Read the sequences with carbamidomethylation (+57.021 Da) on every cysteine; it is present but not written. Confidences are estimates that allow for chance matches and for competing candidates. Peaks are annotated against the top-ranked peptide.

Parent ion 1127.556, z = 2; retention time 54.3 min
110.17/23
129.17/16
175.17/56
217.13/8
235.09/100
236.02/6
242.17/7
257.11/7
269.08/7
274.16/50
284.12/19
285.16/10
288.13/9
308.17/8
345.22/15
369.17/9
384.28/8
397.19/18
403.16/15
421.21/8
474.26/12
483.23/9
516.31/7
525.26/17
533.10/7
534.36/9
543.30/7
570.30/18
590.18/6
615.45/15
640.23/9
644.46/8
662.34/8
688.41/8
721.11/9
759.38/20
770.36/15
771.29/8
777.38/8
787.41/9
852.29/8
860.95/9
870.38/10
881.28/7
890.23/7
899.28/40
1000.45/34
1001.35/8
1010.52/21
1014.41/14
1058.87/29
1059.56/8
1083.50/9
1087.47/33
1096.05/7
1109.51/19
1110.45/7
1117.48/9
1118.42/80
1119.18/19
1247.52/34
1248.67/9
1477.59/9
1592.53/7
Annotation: 175.17 -> y1 +R, 274.16 -> y2 +V, 345.22 -> y3 +A, 474.26 -> y4 +E, 688.41 -> y6 +TI, 1000.45 -> y10, 1087.47 -> y11 +S, 1247.52 -> y12 +C, 1477.59 -> y14 +MV, 860.95 -> y16++ +KD, 1010.52 -> y19++ +GEL, 1058.87 -> y20++ +P, 235.09 -> b2 +HP, 421.21 -> b4 +GE, 534.36 -> b5 +L, 662.34 -> b6 +K, 777.38 -> b7 +D, 257.11 -> y2-NH3, 570.30 -> y5-NH3, 615.45 -> y12-H2O++, 217.13 -> b2-H2O, 403.16 -> b4-H2O, 516.31 -> b5-H2O, 644.46 -> b6-H2O, 759.38 -> b7-H2O, 1118.42 -> p-H2O++, 1001.35 -> y10 isotope, 1248.67 -> y12 isotope
Suggested sequence: HPGELKDMVCSPGGTTIEAVR, very high, 99%
Formula: C94H156N28O32S2; Calculated mass: 2253.0882 Da; Share of listed intensity explained: 61%; Bonds covered: 14 of 20; Order taken from the database: G3-E4, M8-V9, P12-T15, T16-I17

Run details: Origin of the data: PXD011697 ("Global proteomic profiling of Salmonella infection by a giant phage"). Source organism: Salmonella phage SPN3US. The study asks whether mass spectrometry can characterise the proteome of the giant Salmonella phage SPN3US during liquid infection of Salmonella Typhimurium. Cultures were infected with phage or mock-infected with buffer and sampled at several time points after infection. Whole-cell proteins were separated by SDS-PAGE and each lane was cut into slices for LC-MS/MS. Digestion: trypsin. Acquisition instrument: Orbitrap Fusion Lumos. Expect fragment mass errors of up to 0.5 m/z.